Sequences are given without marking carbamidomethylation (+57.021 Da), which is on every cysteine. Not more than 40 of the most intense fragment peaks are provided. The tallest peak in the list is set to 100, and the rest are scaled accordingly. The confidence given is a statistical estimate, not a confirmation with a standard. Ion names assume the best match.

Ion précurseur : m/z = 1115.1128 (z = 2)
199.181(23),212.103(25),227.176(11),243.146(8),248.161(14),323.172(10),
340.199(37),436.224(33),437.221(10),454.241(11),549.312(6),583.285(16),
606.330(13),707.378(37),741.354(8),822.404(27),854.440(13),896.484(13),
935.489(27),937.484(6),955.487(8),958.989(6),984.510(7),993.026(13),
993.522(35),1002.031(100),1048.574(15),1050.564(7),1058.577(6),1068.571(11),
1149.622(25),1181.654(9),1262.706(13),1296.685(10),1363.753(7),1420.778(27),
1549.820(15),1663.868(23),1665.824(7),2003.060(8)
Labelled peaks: 199.181: a2; 212.103: internal PN; 227.176: b2; 243.146: internal NK; 248.161: y2; 340.199: internal PNK; 436.224: y4; 454.241: internal PNKN; 549.312: y5; 583.285: internal PNKNE; 606.330: y6; 707.378: y7; 822.404: y8; 896.484: y17++; 935.489: y9; 993.026: y19-H2O++; 993.522: y19-NH3++; 1002.031: y19++; 1048.574: y10; 1058.577: y20++; 1149.622: y11; 1181.654: b11; 1262.706: y12; 1363.753: y13; 1420.778: y14; 1549.820: y15; 1663.868: y16; 2003.060: y19
Candidate sequences:
1. IIPNKNEGTLTIIDTGIGMTK [almost certain]
PTMs: none; Precursor mass error: +1.1 ppm; Share of listed intensity explained: 85%; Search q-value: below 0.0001; Order not shown by the fragments: P3-N4, G18-M19, T20-K21

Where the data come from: Biological source: Bombyx mori. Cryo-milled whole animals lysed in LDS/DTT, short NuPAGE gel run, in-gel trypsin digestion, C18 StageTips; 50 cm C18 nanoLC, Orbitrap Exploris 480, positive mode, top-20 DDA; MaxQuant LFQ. Conditions of this sample: material: whole animal; time: pupa, day 3 post-pupation; stage: pupa. Digestion was done with trypsin. Fragmentation by HCD; spectra measured on Orbitrap Exploris 480.